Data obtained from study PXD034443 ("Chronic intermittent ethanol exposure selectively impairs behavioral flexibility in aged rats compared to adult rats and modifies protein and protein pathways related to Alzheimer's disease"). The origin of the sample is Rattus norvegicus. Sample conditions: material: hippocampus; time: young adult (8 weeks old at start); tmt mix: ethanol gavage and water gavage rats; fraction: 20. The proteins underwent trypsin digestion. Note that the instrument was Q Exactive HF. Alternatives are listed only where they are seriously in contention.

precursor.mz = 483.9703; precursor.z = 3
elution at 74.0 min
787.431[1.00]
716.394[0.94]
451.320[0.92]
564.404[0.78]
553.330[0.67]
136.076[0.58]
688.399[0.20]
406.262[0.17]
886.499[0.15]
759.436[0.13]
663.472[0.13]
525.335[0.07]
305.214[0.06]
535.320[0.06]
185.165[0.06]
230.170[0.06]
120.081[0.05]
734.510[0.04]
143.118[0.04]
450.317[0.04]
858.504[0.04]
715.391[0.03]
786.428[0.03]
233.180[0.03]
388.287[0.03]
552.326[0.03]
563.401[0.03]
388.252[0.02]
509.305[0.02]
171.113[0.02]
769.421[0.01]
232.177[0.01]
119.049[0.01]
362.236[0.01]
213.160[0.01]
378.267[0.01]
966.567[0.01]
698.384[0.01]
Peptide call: [TMTpro]-TFYAVLK[TMTpro] - 0.99
Mods: a TMTpro tag on the N-terminus and a TMTpro tag on K7 | Monoisotopic mass: 1448.8888 Da | Error: +0.2 ppm | Backbone bonds with an ion: 6 of 6 | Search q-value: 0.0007 | Protein: Pleckstrin and Sec7 domain containing 3 (Psd3, A0A8I5Y8H6) | Observed mass: 1448.889 Da
Assignments:
787.431[1.00] "b4"
716.394[0.94] "b3"
451.320[0.92] "y1"
564.404[0.78] "y2"
553.330[0.67] "b2"
136.076[0.58] "immonium Y"
688.399[0.20] "a3"
406.262[0.17] "b1"
886.499[0.15] "b5"
759.436[0.13] "a4"
663.472[0.13] "y3"
525.335[0.07] "a2"
305.214[0.06] "intact tag"
535.320[0.06] "b2-H2O"
185.165[0.06] "int(VL-CO)"
230.170[0.06] "none"
120.081[0.05] "immonium F"
734.510[0.04] "y4"
143.118[0.04] "int(AV-CO)"
450.317[0.04] "none"
858.504[0.04] "a5"
715.391[0.03] "none"
786.428[0.03] "none"
233.180[0.03] "none"
388.287[0.03] "none"
552.326[0.03] "none"
563.401[0.03] "none"
388.252[0.02] "none"
509.305[0.02] "none"
171.113[0.02] "int(AV)"
769.421[0.01] "b4-H2O"
232.177[0.01] "none"
119.049[0.01] "none"
362.236[0.01] "none"
213.160[0.01] "int(VL)"
378.267[0.01] "a1"
966.567[0.01] "none"
698.384[0.01] "b3-H2O"